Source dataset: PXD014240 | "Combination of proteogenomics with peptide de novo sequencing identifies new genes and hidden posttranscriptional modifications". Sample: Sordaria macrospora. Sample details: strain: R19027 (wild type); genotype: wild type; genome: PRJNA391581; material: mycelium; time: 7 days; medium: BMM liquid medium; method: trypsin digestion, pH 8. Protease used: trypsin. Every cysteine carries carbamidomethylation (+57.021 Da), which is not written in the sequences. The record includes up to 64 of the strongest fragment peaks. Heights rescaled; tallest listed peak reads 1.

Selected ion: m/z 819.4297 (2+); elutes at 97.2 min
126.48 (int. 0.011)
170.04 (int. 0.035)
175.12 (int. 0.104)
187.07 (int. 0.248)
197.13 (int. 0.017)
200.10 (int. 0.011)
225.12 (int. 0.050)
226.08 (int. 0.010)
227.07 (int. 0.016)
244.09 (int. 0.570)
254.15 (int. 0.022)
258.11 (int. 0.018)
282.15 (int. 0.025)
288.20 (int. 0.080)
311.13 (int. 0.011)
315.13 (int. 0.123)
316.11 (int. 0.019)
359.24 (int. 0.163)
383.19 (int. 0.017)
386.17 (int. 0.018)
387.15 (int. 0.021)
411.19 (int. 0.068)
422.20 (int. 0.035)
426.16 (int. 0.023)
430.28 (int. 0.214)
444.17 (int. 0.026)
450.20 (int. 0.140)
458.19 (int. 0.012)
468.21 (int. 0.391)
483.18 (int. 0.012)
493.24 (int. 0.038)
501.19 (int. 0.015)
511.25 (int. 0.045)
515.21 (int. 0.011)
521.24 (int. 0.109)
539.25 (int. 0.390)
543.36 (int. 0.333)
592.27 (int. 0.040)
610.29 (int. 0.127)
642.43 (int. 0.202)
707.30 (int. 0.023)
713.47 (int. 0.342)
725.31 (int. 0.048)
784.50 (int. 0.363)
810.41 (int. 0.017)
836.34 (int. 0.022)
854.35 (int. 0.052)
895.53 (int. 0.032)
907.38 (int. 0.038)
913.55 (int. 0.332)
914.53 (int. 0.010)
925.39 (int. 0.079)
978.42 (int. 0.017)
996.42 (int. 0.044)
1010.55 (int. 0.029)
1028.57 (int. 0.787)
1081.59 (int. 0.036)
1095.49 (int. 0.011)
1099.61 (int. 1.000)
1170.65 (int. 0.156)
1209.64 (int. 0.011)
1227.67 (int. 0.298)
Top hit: [-18.0106]-ELGEGAADEAAVLAALR [0.75]
Peak labels:
126.48 (int. 0.011) (?)
170.04 (int. 0.035) (?)
175.12 (int. 0.104) (y1+)
187.07 (int. 0.248) (int GE)
197.13 (int. 0.017) (a2+)
200.10 (int. 0.011) (int GAA)
225.12 (int. 0.050) (b2+)
226.08 (int. 0.010) (int GEG-H2O)
227.07 (int. 0.016) (?)
244.09 (int. 0.570) (int GEG)
254.15 (int. 0.022) (a3+)
258.11 (int. 0.018) (int EGA)
282.15 (int. 0.025) (b3+)
288.20 (int. 0.080) (y2+)
311.13 (int. 0.011) (?)
315.13 (int. 0.123) (int GEGA)
316.11 (int. 0.019) (int ADE)
359.24 (int. 0.163) (y3+)
383.19 (int. 0.017) (a4+)
386.17 (int. 0.018) (?)
387.15 (int. 0.021) (int AADE)
411.19 (int. 0.068) (b4+)
422.20 (int. 0.035) (?)
426.16 (int. 0.023) (?)
430.28 (int. 0.214) (y4+)
444.17 (int. 0.026) (?)
450.20 (int. 0.140) (b5-H2O+)
458.19 (int. 0.012) (?)
468.21 (int. 0.391) (b5+)
483.18 (int. 0.012) (?)
493.24 (int. 0.038) (?)
501.19 (int. 0.015) (?)
511.25 (int. 0.045) (a6+)
515.21 (int. 0.011) (?)
521.24 (int. 0.109) (b6-H2O+)
539.25 (int. 0.390) (b6+)
543.36 (int. 0.333) (y5+)
592.27 (int. 0.040) (b7-H2O+)
610.29 (int. 0.127) (b7+)
642.43 (int. 0.202) (y6+)
707.30 (int. 0.023) (b8-H2O+)
713.47 (int. 0.342) (y7+)
725.31 (int. 0.048) (b8+)
784.50 (int. 0.363) (y8+)
810.41 (int. 0.017) (?)
836.34 (int. 0.022) (b9-H2O+)
854.35 (int. 0.052) (b9+)
895.53 (int. 0.032) (y9-H2O+)
907.38 (int. 0.038) (b10-H2O+)
913.55 (int. 0.332) (y9+)
914.53 (int. 0.010) (?)
925.39 (int. 0.079) (b10+)
978.42 (int. 0.017) (b11-H2O+)
996.42 (int. 0.044) (b11+)
1010.55 (int. 0.029) (?)
1028.57 (int. 0.787) (y10+)
1081.59 (int. 0.036) (y11-H2O+)
1095.49 (int. 0.011) (b12+)
1099.61 (int. 1.000) (y11+)
1170.65 (int. 0.156) (y12+)
1209.64 (int. 0.011) (?)
1227.67 (int. 0.298) (y13+)